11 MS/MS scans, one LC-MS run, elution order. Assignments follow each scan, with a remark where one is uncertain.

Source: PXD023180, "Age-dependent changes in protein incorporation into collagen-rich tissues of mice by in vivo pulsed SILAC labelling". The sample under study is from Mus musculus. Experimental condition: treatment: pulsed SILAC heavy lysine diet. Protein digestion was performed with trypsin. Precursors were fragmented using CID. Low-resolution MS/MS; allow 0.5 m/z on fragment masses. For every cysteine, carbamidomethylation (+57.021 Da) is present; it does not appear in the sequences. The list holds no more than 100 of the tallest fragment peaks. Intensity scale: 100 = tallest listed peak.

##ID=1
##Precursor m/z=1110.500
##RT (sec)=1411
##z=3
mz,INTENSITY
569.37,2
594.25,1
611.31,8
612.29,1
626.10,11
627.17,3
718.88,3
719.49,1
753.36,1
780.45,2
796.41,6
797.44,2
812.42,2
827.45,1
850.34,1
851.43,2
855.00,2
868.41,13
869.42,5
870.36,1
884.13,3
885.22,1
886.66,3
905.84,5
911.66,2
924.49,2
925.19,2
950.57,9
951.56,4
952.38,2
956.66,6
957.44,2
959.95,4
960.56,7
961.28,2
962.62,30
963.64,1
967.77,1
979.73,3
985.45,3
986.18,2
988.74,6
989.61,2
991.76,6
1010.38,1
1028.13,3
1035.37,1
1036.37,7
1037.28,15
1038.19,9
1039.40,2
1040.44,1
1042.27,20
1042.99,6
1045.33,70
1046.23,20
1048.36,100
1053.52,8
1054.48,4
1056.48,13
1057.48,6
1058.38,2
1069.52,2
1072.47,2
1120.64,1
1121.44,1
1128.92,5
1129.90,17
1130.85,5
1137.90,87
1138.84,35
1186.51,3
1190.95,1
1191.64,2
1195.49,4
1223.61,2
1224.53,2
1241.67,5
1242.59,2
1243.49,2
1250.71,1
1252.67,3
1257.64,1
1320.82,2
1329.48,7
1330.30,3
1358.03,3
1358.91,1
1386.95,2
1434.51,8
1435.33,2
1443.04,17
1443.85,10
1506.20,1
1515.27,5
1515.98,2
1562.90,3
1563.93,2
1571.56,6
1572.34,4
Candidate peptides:
  GM(ox)P(ox)GSPGGPGNDGKP(ox)GPP(ox)GSQGESGRPGP(ox)P(ox)GPSGPR 20%
  GMP(ox)GSP(ox)GGPGNDGKP(ox)GP(ox)PGSQGESGRPGP(ox)P(ox)GPSGPR 10%
  GM(ox)P(ox)GSPGGPGNDGKP(ox)GP(ox)PGSQGESGRP(ox)GPP(ox)GPSGPR 5%
  something else 65%
Same sequence; the site is what is uncertain.
Neutral mass: 3328.478 Da
Ion assignments for the leading candidate: {"796.41": "y8", "950.57": "y10", "626.10": "y13++", "855.00": "y18++", "911.66": "y19++", "959.95": "y20++", "988.74": "y21++", "1045.33": "y22++", "1137.90": "y24++", "1434.51": "y31++", "1056.48": "b12", "1241.67": "b14", "797.44": "y8 isotope", "951.56": "y10 isotope", "1057.48": "b12 isotope", "1242.59": "b14 isotope"}

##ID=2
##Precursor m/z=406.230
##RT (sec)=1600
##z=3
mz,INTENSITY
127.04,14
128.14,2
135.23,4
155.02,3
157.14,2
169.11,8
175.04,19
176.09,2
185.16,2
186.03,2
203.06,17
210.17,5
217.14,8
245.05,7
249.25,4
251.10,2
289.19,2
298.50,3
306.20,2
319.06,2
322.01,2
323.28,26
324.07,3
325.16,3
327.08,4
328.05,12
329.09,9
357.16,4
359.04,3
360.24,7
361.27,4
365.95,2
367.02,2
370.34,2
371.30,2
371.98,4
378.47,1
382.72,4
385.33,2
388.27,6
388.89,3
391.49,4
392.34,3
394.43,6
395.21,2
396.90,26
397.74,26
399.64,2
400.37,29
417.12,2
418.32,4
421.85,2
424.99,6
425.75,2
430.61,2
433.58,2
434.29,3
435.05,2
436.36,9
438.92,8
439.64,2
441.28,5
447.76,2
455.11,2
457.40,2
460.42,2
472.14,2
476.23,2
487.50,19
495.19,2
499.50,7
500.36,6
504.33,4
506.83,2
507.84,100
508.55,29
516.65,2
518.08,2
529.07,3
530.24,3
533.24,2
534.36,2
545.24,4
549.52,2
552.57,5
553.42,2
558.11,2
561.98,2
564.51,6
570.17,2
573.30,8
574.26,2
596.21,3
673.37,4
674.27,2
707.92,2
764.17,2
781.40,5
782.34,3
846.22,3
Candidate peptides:
  AMTK(+6)DNNLLGK(+6) 99%
Mods: a heavy SILAC label on K4 and a heavy SILAC label on K11
Calculated monoisotopic mass: 1215.6684 Da
Share of listed intensity explained: 35%
Cleavages seen: 4 of 10
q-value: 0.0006
Neutral mass: 1215.668 Da
Order not fixed by the main ion series: A1-M2, T3-N7, G10-K11
Ion assignments: {"210.17": "y2", "323.28": "y3", "436.36": "y4", "507.84": "y9++", "203.06": "b2", "781.40": "b7", "175.04": "a2", "400.37": "p-H2O+++", "782.34": "b7 isotope"}

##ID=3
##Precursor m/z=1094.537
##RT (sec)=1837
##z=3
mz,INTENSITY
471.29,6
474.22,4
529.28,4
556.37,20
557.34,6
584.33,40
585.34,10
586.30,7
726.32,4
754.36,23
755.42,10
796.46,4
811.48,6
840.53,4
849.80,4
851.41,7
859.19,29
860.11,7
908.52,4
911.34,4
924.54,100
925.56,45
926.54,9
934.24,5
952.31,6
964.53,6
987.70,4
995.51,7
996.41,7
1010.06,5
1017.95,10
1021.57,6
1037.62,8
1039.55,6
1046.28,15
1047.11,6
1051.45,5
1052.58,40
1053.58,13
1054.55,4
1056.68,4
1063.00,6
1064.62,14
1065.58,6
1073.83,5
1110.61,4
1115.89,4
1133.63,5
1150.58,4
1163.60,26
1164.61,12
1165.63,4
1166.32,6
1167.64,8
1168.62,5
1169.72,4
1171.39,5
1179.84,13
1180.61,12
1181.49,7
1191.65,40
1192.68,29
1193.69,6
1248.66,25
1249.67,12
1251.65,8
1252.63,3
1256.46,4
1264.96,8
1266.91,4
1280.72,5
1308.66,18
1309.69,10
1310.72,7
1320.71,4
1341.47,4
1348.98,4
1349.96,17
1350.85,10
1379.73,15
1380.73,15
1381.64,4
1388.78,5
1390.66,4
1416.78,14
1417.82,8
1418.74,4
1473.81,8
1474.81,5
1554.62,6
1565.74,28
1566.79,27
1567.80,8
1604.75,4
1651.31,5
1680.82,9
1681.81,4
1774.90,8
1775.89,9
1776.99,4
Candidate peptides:
  AGERGLP(ox)GPP(ox)GAVGPAGKDGEAGAQGAP(ox)GPAGPAGER 65%
  something else 35%
Neutral mass: 3280.589 Da
Ion assignments: {"529.28": "y5", "811.48": "y9", "924.54": "y10", "995.51": "y11", "1052.58": "y12", "1180.61": "y13", "1251.65": "y14", "1308.66": "y15", "1379.73": "y16", "1565.74": "y18", "1680.82": "y19", "1017.95": "y23++", "1046.28": "y24++", "1349.96": "y31++", "471.29": "b5", "584.33": "b6", "851.41": "b9", "964.53": "b10", "1021.57": "b11", "1191.65": "b13", "1248.66": "b14", "1416.78": "b16", "1473.81": "b17", "859.19": "b19++", "1179.84": "b27++", "556.37": "a6", "1064.62": "a12", "1388.78": "a16", "754.36": "y8 or b8", "1163.60": "y13-NH3 or a13", "1264.96": "y29++ or b29++", "585.34": "b6 isotope", "925.56": "y10 isotope", "1053.58": "y12 isotope", "1181.49": "y13 isotope", "1192.68": "b13 isotope", "1249.67": "b14 isotope", "1252.63": "y14 isotope", "1309.69": "y15 isotope", "1380.73": "y16 isotope", "1417.82": "b16 isotope", "1474.81": "b17 isotope", "1566.79": "y18 isotope", "1681.81": "y19 isotope"}

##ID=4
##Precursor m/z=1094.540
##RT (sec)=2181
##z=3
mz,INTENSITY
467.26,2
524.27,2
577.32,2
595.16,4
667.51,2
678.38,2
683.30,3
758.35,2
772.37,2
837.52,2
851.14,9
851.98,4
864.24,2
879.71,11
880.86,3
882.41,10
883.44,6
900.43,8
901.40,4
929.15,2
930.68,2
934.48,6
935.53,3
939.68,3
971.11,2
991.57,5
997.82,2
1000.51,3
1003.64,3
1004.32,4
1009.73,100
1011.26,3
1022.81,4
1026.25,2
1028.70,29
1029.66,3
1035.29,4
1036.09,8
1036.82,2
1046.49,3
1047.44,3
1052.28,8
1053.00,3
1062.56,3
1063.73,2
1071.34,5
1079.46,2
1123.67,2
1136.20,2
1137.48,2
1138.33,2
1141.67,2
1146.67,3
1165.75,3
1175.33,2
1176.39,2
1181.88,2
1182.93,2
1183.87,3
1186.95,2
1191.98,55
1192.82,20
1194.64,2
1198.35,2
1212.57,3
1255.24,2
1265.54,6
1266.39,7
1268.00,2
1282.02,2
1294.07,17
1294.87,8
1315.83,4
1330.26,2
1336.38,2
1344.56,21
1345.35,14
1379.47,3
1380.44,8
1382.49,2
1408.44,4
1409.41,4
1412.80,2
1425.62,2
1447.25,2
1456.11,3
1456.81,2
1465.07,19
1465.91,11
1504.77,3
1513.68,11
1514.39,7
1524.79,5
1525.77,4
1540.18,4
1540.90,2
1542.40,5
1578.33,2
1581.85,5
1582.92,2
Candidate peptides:
  GAAGPP(ox)GATGFP(ox)GAAGRVGPP(ox)GP(ox)SGNAGPP(ox)GP(ox)PGPVGK 65%
  GAAGPP(ox)GATGFP(ox)GAAGRVGPP(ox)GP(ox)SGNAGP(ox)P(ox)GPPGPVGK 5%
  something else 30%
Same sequence; the site is what is uncertain.
Neutral mass: 3280.598 Da
Ion assignments for the leading candidate: {"667.51": "y7", "934.48": "y10", "991.57": "y11", "1062.56": "y12", "851.14": "y19++", "879.71": "y20++", "1191.98": "y27++", "1294.07": "y29++", "1344.56": "y30++", "1465.07": "y33++", "1513.68": "y34++", "595.16": "b8", "900.43": "b11", "1141.67": "b14", "1212.57": "b15", "1425.62": "b17", "1524.79": "b18", "1581.85": "b19", "577.32": "b8-H2O", "678.38": "b9-H2O", "882.41": "b11-H2O", "1194.64": "b15-H2O", "883.44": "b11-H2O isotope", "901.40": "b11 isotope", "935.53": "y10 isotope", "1063.73": "y12 isotope", "1525.77": "b18 isotope", "1582.92": "b19 isotope"}

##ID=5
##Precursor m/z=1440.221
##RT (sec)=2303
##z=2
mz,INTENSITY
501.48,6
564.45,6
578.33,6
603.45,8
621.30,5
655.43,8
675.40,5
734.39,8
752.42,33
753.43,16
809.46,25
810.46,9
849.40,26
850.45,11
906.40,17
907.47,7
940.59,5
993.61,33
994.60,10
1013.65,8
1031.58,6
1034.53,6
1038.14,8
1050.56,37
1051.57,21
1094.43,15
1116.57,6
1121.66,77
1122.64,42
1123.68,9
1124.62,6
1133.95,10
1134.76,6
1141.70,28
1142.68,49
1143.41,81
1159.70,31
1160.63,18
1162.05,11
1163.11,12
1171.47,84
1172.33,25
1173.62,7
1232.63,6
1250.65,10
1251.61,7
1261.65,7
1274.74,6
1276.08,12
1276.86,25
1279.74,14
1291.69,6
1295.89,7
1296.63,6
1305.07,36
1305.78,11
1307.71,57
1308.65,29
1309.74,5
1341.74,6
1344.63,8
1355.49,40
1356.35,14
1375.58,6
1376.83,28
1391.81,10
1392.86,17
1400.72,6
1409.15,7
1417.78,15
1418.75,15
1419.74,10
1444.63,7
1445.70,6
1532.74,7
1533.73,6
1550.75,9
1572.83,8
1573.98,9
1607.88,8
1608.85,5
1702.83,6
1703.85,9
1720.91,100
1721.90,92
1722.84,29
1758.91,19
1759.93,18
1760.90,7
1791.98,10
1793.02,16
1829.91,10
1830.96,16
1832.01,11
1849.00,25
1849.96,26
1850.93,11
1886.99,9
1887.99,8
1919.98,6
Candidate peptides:
  GLTGPIGPP(ox)GPAGAP(ox)GDKGEAGPSGPPGPTGAR 65%
  something else 35%
Neutral mass: 2878.427 Da
Ion assignments: {"501.48": "y5", "655.43": "y7", "752.42": "y8", "809.46": "y9", "993.61": "y11", "1050.56": "y12", "1121.66": "y13", "1250.65": "y14", "1307.71": "y15", "1550.75": "y17", "1607.88": "y18", "1720.91": "y19", "1791.98": "y20", "1849.00": "y21", "1919.98": "y22", "1142.68": "y26++", "1171.47": "y27++", "1305.07": "y30++", "1355.49": "y31++", "1031.58": "b12", "1159.70": "b14", "1572.83": "b18", "1758.91": "b20", "1829.91": "b21", "1886.99": "b22", "734.39": "y8-H2O", "1232.63": "y14-H2O", "1417.78": "y16-H2O", "1532.74": "y17-H2O", "1702.83": "y19-H2O", "1703.85": "y19-NH3", "1830.96": "y21-H2O", "578.33": "b7-H2O", "675.40": "b8-H2O", "1013.65": "b12-H2O", "1141.70": "b14-H2O", "753.43": "y8 isotope", "810.46": "y9 isotope", "994.60": "y11 isotope", "1051.57": "y12 isotope", "1122.64": "y13 isotope", "1160.63": "b14 isotope", "1251.61": "y14 isotope", "1308.65": "y15 isotope", "1573.98": "b18 isotope", "1608.85": "y18 isotope", "1721.90": "y19 isotope", "1759.93": "b20 isotope", "1832.01": "y21-H2O isotope", "1849.96": "y21 isotope", "1887.99": "b22 isotope"}

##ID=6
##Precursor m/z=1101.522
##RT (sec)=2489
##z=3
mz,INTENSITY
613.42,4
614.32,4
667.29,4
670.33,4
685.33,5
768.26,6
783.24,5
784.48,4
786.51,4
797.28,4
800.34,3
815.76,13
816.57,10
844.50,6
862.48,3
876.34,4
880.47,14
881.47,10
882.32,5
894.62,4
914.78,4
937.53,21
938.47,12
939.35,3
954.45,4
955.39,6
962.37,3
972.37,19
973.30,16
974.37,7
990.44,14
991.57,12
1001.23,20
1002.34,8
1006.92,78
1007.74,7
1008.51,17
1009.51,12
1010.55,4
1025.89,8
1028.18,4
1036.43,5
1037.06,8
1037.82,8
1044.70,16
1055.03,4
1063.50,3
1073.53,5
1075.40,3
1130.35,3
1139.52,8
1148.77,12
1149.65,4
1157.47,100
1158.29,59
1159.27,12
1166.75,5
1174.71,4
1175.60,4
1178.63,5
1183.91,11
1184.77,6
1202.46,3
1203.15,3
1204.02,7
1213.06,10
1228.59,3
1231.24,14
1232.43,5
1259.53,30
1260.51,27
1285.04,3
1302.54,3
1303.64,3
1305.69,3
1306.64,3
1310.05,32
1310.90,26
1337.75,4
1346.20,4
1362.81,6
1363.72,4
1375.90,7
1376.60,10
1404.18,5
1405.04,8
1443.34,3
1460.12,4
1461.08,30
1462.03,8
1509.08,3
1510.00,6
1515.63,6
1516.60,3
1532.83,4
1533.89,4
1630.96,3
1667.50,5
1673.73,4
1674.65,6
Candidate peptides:
  GDGGPP(ox)GMTGFP(ox)GAAGRTGPP(ox)GPSGIAGPP(ox)GPP(ox)GAAGK 60%
  something else 40%
Neutral mass: 3301.544 Da
Ion assignments: {"613.42": "y7", "670.33": "y8", "880.47": "y10", "937.53": "y11", "1008.51": "y12", "1178.63": "y14", "1362.81": "y16", "1532.83": "y18", "815.76": "y19++", "894.62": "y21++", "1001.23": "y23++", "1157.47": "y27++", "1259.53": "y29++", "1310.05": "y30++", "685.33": "b8", "990.44": "b11", "1302.54": "b15", "1515.63": "b17", "1673.73": "b19", "1183.91": "b27++", "862.48": "y10-H2O", "667.29": "b8-H2O", "972.37": "b11-H2O", "881.47": "y10 isotope", "938.47": "y11 isotope", "1009.51": "y12 isotope", "1303.64": "b15 isotope", "1363.72": "y16 isotope", "1516.60": "b17 isotope", "1533.89": "y18 isotope"}

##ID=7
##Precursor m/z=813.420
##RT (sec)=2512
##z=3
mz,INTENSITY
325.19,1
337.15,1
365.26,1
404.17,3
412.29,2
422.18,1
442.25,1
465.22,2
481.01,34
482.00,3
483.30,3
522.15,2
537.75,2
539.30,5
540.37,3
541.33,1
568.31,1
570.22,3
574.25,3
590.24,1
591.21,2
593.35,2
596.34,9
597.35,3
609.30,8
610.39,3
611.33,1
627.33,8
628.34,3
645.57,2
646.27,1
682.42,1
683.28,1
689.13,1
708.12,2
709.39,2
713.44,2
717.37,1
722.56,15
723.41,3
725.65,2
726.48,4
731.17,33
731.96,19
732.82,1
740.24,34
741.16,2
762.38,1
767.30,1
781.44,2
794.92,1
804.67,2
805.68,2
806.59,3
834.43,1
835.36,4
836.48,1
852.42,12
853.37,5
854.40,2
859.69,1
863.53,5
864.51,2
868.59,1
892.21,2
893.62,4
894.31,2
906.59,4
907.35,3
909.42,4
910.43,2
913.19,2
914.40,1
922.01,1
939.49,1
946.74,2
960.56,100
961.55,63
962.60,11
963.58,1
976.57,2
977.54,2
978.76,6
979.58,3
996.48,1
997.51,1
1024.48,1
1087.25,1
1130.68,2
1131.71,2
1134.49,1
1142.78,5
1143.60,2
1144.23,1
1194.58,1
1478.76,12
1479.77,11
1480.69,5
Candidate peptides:
  GPP(ox)GSAGSPGKDGLNGLPGPIGPP(ox)GPR 65%
  something else 35%
Neutral mass: 2437.238 Da
Ion assignments: {"539.30": "y5", "596.34": "y6", "806.59": "y8", "863.53": "y9", "960.56": "y10", "481.01": "y10++", "906.59": "y19++", "978.76": "y21++", "1142.78": "y25++", "483.30": "b6", "627.33": "b8", "909.42": "b11", "1478.76": "b17", "740.24": "b17++", "465.22": "b6-H2O", "609.30": "b8-H2O", "731.17": "b17-H2O++", "913.19": "b21-H2O++", "597.35": "y6 isotope", "610.39": "b8-H2O isotope", "628.34": "b8 isotope", "864.51": "y9 isotope", "910.43": "b11 isotope", "961.55": "y10 isotope", "1479.77": "b17 isotope"}

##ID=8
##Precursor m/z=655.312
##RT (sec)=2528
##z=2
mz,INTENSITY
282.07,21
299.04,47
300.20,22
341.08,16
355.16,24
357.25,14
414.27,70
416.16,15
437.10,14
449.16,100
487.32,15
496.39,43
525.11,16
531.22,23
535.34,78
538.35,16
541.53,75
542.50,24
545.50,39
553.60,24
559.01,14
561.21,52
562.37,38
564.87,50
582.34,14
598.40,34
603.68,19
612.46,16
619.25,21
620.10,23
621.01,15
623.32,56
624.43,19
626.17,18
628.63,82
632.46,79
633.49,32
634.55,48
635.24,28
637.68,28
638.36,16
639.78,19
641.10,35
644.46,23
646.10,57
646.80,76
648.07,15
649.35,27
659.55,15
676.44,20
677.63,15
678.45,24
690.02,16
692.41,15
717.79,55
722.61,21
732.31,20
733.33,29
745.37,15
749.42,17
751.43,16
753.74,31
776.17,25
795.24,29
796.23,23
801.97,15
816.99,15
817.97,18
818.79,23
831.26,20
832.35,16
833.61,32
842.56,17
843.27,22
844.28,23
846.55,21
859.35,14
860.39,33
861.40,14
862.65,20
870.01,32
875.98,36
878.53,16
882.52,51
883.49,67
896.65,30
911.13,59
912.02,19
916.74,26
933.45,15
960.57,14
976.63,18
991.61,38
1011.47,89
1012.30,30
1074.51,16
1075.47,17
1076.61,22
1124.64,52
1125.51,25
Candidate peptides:
  NALESYAFNM(ox)K(+6) 99%
Mods: oxidation on M10 and a heavy SILAC label on K11
Calculated monoisotopic mass: 1308.6116 Da
Share of listed intensity explained: 26%
Cleavages seen: 8 of 10
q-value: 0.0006
Neutral mass: 1308.609 Da
Order not fixed by the main ion series: N9-K11
Ion assignments: {"414.27": "y3", "561.21": "y4", "632.46": "y5", "795.24": "y6", "882.52": "y7", "1011.47": "y8", "1124.64": "y9", "598.40": "y10++", "299.04": "b3", "678.45": "b6", "749.42": "b7", "896.65": "b8", "732.31": "b7-NH3", "878.53": "b8-H2O", "282.07": "b3-NH3 or y2-H2O", "646.80": "p-H2O++", "633.49": "y5 isotope", "1012.30": "y8 isotope", "1125.51": "y9 isotope"}

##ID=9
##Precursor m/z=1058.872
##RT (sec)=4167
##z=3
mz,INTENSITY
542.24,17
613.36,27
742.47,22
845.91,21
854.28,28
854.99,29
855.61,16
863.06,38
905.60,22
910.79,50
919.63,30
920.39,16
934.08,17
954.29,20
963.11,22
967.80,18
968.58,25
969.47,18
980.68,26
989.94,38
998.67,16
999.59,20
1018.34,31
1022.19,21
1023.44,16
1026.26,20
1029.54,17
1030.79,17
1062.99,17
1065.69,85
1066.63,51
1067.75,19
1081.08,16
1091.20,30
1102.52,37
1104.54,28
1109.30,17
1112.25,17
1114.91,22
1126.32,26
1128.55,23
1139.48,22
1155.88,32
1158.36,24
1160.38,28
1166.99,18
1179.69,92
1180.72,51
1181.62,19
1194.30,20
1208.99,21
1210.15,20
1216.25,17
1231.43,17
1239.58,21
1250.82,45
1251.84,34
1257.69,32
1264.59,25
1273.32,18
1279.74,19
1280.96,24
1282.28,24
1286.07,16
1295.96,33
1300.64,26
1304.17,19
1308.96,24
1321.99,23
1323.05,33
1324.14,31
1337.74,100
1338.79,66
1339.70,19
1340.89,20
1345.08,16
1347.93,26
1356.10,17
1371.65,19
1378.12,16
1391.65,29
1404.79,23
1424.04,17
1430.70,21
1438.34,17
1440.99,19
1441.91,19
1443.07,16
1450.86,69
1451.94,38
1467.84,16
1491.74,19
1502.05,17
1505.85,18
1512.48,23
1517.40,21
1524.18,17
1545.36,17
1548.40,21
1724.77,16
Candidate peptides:
  EEATSGK(+6)MQGTLEDQIISANPLLEAFGNAK(+6) 90%
Mods: a heavy SILAC label on K7 and a heavy SILAC label on K30
Calculated monoisotopic mass: 3173.5953 Da
Share of listed intensity explained: 34%
Cleavages seen: 11 of 29
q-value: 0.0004
Neutral mass: 3173.594 Da
Order not fixed by the main ion series: E1-G6, K7-L12, E13-I16, P21-L22, F26-K30
Ion assignments: {"542.24": "y5", "613.36": "y6", "742.47": "y7", "855.61": "y8", "1065.69": "y10", "1179.69": "y11", "1250.82": "y12", "1337.74": "y13", "1450.86": "y14", "1300.64": "y24++", "1239.58": "b12", "1724.77": "b16", "863.06": "b16++", "919.63": "b17++", "963.11": "b18++", "998.67": "b19++", "1066.63": "y10 isotope", "1180.72": "y11 isotope", "1251.84": "y12 isotope", "1338.79": "y13 isotope", "1451.94": "y14 isotope"}

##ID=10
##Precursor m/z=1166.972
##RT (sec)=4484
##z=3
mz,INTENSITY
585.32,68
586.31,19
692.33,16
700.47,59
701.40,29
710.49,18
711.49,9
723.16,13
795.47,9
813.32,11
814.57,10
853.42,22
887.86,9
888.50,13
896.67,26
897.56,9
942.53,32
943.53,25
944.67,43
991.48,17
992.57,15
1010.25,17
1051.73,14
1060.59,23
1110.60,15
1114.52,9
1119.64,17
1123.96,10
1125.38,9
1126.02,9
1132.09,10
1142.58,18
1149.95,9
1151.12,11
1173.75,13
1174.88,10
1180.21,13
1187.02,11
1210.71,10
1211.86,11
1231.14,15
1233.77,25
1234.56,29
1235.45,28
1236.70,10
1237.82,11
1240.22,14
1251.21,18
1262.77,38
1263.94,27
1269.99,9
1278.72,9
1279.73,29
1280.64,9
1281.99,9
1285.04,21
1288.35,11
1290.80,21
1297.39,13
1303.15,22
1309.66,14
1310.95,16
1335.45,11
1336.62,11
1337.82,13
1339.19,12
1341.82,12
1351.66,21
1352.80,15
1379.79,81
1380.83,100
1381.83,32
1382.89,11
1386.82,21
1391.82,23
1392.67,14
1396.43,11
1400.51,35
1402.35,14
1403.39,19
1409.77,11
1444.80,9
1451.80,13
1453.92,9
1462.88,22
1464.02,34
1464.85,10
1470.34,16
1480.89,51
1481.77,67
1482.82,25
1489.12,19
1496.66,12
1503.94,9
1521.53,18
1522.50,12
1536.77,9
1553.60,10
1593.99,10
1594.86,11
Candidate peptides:
  IGGIGGPSAPAITAVTVNQSLLTPLNLEIDPNAQR selected as M+1 85%
  something else 15%
Mods: none
Calculated monoisotopic mass: 3496.8889 Da
Share of listed intensity explained: 27%
Cleavages seen: 11 of 34
Neutral mass: 3497.894 Da (M+1 peak)
Order not fixed by the main ion series: I1-A9, P10-A11, I12-V15, T16-V17, N18-S20, P24-L27, E28-I29, P31-R35
Ion assignments: {"585.32": "y5", "700.47": "y6", "942.53": "y8", "1379.79": "y12", "1480.89": "y13", "1593.99": "y14", "1310.95": "y24++", "710.49": "b9", "1262.77": "b15", "1462.88": "b17", "896.67": "b20++", "795.47": "y7-H2O", "586.31": "y5 isotope", "701.40": "y6 isotope", "711.49": "b9 isotope", "1263.94": "b15 isotope", "1594.86": "y14 isotope"}

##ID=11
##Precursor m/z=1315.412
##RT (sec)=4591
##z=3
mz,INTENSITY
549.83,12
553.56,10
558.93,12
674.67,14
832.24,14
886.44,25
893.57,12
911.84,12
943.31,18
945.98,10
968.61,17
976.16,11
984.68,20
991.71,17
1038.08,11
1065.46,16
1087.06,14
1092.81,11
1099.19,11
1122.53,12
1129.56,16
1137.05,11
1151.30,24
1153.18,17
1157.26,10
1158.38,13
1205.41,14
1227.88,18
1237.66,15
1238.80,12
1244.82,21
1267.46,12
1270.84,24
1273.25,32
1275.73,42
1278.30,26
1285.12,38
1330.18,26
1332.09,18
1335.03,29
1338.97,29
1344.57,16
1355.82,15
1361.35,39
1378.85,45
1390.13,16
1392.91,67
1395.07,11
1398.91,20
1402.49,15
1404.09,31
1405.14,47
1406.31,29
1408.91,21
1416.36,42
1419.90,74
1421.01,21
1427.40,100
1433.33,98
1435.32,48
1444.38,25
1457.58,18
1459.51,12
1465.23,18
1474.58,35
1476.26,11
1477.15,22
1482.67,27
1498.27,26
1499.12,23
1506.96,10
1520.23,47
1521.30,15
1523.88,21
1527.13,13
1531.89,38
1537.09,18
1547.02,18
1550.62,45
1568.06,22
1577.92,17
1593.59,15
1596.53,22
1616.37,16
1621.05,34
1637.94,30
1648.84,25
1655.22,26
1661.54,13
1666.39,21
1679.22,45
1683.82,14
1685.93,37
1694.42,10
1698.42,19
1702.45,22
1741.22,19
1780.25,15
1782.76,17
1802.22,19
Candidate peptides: not identified
Neutral mass: 3943.214 Da